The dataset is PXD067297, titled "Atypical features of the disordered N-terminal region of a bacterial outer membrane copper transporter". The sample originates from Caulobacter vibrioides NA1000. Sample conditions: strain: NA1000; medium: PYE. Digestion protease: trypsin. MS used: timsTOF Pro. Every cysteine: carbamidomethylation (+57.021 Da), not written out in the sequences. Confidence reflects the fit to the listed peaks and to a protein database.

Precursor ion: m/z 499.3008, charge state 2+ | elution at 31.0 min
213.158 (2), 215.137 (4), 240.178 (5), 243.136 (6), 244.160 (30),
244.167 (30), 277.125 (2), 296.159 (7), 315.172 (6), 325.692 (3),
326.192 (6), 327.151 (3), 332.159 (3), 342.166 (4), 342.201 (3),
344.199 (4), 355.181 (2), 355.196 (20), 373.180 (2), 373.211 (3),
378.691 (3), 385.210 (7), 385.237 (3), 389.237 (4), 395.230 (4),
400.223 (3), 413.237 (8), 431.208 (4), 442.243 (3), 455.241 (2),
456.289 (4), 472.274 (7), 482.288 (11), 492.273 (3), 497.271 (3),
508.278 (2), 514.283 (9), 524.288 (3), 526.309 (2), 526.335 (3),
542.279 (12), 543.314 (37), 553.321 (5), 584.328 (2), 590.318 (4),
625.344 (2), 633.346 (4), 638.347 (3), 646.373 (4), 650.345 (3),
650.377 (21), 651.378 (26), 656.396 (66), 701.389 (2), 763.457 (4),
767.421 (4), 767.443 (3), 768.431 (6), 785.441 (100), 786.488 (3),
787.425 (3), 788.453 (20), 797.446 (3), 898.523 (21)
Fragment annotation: y2+ = 244.167, y3+ = 373.211, y4+ = 472.274, y5+ = 543.314, y6+ = 656.396, y7+ = 785.441, y8+ = 898.523, b2+ = 213.158, b3+ = 342.201, y3-H2O+ = 355.196, y7-H2O+ = 767.421, internal EIAV = 413.237
Best candidate: VIEIAVEPK
Chance of being right: 99%
Modifications: none
Chemical formula: C46H80N10O14
Monoisotopic mass: 996.5855 Da
Intensity explained: 51%
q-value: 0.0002
Protein: Elongation factor G (fusA, B8H414)
Residues: 408-416
Taxon: Caulobacter vibrioides
Termini: one end was not made by the enzyme
Order not shown by the fragments: P8-K9